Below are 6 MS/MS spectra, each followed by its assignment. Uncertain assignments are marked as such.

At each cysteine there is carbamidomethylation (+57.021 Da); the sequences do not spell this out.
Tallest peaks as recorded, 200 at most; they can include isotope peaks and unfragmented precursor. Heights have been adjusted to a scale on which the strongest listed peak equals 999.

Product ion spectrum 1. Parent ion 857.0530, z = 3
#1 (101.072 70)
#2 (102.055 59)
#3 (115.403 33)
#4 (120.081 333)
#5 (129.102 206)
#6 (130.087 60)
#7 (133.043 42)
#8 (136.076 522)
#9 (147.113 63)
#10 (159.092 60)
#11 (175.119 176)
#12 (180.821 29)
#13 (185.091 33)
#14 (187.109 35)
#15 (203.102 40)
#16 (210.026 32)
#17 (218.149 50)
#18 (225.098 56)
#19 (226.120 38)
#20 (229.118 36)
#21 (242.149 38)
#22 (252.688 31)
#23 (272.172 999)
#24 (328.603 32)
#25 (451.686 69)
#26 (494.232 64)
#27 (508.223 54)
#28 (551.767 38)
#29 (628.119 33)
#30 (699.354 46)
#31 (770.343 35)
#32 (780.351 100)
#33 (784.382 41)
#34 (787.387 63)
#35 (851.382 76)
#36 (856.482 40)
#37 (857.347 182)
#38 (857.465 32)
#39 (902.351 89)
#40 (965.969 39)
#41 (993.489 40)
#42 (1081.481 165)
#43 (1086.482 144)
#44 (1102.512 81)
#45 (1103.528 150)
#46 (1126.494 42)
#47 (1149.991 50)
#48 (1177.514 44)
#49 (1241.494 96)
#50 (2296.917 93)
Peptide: DSHGYVGADLAQLCTEAAM(ox)QCVR as its M+1 isotope, strong, 90%
Modifications: oxidation on M19 | Theoretical neutral mass: 2567.1203 Da | Bonds covered: 8 of 22 | From protein: Valosin-containing protein homolog (Tb10.70.1190, Q38B27) | Location: 391-413
Fragment ions: 136.076: immonium Y, 175.119: y1, 1081.481: y9, 1086.482: b11, 780.351: y6, 1241.494: y10, 902.351: b9, 851.382: y7, 101.072: immonium Q, 451.686: b9++, 787.387: y7-CH4SO, 102.055: immonium E, 508.223: b10++, 133.043: immonium C(cam)

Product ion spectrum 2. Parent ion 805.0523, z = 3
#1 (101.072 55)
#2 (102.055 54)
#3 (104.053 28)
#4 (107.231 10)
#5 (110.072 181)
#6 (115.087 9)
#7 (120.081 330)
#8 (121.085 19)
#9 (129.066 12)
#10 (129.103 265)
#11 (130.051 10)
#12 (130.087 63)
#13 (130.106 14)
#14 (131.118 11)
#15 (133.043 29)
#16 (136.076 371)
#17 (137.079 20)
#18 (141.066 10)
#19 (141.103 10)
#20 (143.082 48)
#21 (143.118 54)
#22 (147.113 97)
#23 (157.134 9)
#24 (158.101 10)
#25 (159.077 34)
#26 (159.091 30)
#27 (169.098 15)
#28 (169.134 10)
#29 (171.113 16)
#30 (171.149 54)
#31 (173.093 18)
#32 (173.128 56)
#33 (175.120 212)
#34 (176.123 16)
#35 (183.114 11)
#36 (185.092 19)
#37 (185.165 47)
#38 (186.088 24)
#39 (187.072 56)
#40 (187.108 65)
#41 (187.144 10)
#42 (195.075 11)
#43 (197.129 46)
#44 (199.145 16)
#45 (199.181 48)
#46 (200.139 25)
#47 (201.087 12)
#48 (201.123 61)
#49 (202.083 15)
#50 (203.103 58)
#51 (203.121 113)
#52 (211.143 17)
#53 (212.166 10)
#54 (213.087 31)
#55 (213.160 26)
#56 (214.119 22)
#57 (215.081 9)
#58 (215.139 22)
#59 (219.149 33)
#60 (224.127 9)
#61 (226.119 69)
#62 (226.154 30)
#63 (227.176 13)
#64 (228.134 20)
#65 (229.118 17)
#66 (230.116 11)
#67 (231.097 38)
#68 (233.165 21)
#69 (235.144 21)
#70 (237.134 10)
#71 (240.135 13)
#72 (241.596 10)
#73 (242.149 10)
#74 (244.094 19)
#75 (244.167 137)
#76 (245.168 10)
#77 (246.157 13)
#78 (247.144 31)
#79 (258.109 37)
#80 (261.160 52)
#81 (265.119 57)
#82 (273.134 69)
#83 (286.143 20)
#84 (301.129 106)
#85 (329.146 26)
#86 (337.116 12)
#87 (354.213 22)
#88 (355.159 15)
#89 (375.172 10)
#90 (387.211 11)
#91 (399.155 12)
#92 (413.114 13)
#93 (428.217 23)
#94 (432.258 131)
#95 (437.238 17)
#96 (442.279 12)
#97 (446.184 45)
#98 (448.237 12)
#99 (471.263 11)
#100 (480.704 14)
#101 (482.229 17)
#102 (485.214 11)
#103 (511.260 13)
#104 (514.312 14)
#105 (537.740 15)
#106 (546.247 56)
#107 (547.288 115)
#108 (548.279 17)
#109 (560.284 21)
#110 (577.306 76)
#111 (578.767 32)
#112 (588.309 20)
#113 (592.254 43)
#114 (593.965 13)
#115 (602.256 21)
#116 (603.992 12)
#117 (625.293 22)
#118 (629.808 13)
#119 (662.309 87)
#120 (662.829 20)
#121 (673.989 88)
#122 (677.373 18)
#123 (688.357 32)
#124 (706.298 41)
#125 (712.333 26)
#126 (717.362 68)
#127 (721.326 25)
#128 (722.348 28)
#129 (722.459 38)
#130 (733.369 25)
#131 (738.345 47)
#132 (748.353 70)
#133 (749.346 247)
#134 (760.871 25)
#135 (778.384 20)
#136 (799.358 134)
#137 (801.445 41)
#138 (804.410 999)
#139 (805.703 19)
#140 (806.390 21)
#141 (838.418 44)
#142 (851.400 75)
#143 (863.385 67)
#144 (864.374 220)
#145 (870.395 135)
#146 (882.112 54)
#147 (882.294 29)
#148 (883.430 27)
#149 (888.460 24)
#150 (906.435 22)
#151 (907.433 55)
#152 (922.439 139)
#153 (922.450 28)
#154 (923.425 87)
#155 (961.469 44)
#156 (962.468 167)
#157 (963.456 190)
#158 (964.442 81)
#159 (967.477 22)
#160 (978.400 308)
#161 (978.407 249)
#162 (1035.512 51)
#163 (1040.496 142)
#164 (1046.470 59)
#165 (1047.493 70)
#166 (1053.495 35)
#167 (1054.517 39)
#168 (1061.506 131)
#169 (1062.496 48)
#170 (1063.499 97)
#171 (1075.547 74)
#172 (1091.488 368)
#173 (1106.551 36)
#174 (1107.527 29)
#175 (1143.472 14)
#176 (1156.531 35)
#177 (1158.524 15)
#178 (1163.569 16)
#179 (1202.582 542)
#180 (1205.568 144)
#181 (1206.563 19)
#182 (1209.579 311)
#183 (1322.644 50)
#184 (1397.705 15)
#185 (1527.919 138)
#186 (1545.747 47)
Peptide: HYYQNTNGIIFVVDSN(deam)DKER, very strong, 99%
Modifications: deamidation on N16 | Theoretical neutral mass: 2412.1346 Da | Bonds covered: 14 of 19
Fragment ions: 136.076: immonium Y, 1091.488: b9, 120.081: immonium F, 1209.579: y10, 978.407: b8, 749.346: y6, 864.374: y7, 175.120: y1, 963.456: y8, 110.072: immonium H, 432.258: y3, 547.288: y4, 301.129: b2, 1063.499: a9, 662.309: y5, 273.134: a2, 717.362: b12-NH3++, 546.247: b9++, 101.072: immonium Q, 102.055: immonium E, 1322.644: y11, 1062.496: y9, 446.184: b3-H2O, 592.254: b4, 706.298: b5, 137.079: immonium Y M+1, 121.085: immonium F M+1, 482.229: y8++, 176.123: y1 M+1, 537.740: b9-NH3++, 480.704: b8-H2O++, 375.172: y6++

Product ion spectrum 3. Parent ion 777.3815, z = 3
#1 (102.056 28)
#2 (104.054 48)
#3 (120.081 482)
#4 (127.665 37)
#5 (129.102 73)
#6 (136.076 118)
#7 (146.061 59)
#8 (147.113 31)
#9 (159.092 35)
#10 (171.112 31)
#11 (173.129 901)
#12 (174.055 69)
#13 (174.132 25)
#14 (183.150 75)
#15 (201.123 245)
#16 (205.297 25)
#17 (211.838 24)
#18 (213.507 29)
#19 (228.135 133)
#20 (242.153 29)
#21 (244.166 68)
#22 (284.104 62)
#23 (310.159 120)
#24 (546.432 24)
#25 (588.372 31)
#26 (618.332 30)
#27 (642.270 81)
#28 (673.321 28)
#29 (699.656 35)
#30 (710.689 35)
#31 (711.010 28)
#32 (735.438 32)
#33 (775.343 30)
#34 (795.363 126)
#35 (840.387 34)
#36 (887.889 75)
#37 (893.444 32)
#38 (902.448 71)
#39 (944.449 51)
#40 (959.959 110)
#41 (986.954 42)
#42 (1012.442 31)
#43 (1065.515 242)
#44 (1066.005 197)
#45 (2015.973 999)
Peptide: SINPDEAVAYGAAVQAFILTGGK, carrying a calcium ion in place of two protons (+37.947 Da) at an undetermined site, weak, 40%; else something unlisted, weak, 60%
Fragment ions: 2015.973: y20, 173.129: a2, 120.081: immonium F, 201.123: b2, 1065.515: y21++, 228.135: internal IN, 136.076: immonium Y, 959.959: y19++, 129.102: y1-H2O, 902.448: y18++, 735.438: y7, 893.444: y18-H2O++, 147.113: y1, 171.112: internal AV, 588.372: y6, 174.132: a2 M+1

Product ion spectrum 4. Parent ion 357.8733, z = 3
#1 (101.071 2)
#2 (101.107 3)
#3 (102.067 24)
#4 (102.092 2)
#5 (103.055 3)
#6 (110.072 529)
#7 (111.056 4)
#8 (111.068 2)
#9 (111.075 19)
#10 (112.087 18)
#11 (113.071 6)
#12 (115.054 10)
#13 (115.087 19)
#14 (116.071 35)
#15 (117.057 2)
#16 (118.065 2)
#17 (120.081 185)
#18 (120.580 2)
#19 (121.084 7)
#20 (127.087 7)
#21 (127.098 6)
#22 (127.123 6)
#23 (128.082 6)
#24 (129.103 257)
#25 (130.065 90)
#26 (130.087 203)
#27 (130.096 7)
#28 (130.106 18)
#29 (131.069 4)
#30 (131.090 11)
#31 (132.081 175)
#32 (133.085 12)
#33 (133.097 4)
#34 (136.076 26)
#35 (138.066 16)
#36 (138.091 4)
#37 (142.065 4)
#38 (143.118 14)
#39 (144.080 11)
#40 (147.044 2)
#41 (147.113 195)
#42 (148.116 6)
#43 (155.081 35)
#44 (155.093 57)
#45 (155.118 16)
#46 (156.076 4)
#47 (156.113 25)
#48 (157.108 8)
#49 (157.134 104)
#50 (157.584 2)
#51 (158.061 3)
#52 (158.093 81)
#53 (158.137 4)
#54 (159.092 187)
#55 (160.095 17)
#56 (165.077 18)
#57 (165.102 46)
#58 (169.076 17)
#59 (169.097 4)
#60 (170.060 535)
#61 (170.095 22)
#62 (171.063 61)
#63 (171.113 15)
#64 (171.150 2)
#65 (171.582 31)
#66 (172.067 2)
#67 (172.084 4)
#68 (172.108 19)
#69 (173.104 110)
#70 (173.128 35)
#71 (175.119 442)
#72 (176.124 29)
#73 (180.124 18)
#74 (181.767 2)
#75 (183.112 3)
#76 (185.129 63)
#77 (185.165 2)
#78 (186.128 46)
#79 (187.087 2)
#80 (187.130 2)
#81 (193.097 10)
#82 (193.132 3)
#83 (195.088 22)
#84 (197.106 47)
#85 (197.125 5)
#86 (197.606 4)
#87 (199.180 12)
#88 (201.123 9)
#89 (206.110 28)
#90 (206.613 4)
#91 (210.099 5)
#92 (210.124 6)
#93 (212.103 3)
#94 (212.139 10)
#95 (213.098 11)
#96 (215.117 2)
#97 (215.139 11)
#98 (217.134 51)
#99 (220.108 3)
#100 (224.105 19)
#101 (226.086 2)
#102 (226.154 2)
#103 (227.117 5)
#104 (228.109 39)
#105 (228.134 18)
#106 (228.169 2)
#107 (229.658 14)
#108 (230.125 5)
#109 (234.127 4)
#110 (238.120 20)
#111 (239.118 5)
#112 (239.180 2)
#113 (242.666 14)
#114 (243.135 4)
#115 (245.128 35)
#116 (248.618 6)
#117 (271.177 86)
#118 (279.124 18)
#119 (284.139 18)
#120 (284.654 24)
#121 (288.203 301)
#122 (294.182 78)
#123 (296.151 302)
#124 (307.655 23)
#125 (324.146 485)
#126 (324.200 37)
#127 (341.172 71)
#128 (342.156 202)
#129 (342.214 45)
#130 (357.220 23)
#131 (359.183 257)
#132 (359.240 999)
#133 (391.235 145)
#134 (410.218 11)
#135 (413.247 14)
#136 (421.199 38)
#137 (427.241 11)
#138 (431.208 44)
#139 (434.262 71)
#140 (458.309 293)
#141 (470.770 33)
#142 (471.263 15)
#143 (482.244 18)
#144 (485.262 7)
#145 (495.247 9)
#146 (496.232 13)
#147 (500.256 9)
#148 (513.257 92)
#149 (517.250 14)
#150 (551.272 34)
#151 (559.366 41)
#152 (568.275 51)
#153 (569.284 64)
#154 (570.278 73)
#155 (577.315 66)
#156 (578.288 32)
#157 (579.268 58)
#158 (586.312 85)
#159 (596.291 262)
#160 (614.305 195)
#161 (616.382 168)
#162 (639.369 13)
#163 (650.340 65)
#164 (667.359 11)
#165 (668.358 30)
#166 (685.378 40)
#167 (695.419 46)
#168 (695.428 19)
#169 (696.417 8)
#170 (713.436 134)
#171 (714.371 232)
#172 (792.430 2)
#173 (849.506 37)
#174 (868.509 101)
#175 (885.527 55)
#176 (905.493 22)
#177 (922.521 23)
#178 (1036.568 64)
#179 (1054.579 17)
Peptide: W(ox)RPGTVALR, weak, 55%; else something unlisted, weak, 45%
Fragment ions: 175.119: y1, 288.203: y2, 458.309: y4, 596.291: b5-H2O, 342.156: b2-NH3, 614.305: b5, 159.092: immonium W, 616.382: y6, 713.436: y7, 513.257: b4, 271.177: y2-NH3, 586.312: a5, 158.093: y1-NH3, 341.172: b2-H2O, 695.419: y7-H2O, 342.214: y3-NH3, 171.582: b2-NH3++, 176.124: y1 M+1, 307.655: b5++, 180.124: y3++, 112.087: immonium R-NH3, 160.095: immonium W M+1, 229.658: y4++, 496.232: b4-NH3, 495.247: b4-H2O, 696.417: y7-H2O M+1, 157.108: y1-H2O, 485.262: a4, 248.618: b4-NH3++, 172.084: b2-NH3++ M+1, 220.108: b3-NH3++

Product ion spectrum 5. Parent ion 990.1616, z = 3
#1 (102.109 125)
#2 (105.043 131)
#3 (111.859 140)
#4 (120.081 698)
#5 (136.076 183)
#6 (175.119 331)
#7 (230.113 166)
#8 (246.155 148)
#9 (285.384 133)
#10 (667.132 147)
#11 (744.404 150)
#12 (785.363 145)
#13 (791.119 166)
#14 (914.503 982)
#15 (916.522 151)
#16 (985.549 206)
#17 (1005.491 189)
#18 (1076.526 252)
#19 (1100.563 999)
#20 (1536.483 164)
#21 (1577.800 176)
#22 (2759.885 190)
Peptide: VGHVDPLTGEAFTDEISVDAGLQQEIAR as its M+1 isotope, strong, 90%
Modifications: none | Theoretical neutral mass: 2966.4621 Da | Bonds covered: 8 of 27 | From protein: RING-type E3 ubiquitin transferase (Tb11.02.1690, Q385Z6) | Location: 588-615
Fragment ions: 1100.563: y10, 914.503: y8, 120.081: immonium F, 175.119: y1, 1076.526: b11, 985.549: y9, 1005.491: b10, 744.404: y6, 246.155: y2

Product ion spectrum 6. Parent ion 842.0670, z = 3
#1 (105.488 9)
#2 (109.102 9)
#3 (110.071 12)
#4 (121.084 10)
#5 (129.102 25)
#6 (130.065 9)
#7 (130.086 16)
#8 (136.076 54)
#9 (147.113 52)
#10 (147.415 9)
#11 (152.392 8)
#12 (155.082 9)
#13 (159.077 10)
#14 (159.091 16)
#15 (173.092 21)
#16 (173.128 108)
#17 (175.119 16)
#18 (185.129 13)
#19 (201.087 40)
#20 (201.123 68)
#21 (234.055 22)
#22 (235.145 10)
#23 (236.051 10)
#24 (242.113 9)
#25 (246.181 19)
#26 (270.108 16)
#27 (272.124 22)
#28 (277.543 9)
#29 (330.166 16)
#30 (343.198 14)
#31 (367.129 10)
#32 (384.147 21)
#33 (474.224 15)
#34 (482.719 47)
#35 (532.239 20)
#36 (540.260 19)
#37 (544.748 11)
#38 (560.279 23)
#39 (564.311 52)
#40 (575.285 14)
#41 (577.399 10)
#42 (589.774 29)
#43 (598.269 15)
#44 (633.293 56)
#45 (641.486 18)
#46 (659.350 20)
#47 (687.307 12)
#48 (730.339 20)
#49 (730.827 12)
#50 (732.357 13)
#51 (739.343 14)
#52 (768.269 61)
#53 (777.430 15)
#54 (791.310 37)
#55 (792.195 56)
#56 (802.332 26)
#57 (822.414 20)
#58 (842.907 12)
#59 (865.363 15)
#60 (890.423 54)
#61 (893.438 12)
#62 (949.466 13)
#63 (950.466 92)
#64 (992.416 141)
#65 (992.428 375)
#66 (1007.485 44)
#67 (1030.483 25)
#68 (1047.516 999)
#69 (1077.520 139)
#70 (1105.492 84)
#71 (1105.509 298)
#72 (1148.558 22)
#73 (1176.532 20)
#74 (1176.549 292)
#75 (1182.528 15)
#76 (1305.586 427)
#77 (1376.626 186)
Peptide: SIEMHHEQLAEATPGDN(deam)VGFNVK, moderate, 70%; else something unlisted, very weak, 30%
Fragment ions: 1047.516: y10, 1305.586: b11, 992.428: b8, 1105.509: b9, 1176.549: b10, 1376.626: b12, 1077.520: a9, 173.128: a2, 950.466: y9, 201.123: b2, 564.311: y5, 147.113: y1, 201.087: internal AE, 129.102: y1-H2O, 1030.483: y10-NH3, 1148.558: y11, 272.124: internal AEA, 173.092: internal AT, 730.339: b13-H2O++, 246.181: y2, 330.166: b3, 130.086: y1-NH3, 270.108: internal PGD, 598.269: b5, 739.343: b13++, 343.198: y3-NH3, 185.129: internal LA, 730.827: b13-NH3++, 893.438: y8, 110.071: immonium H, 544.748: b9-NH3++, 155.082: internal PG

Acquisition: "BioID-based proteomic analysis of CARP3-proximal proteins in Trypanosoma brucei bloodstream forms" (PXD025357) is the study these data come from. The sample was sourced from Trypanosoma brucei. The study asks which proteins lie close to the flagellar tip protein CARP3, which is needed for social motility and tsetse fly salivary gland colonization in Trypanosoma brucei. Protease used: trypsin. Instrument: Q Exactive. Fragment m/z values are singly charged equivalents where a charge could be assigned, and as recorded otherwise.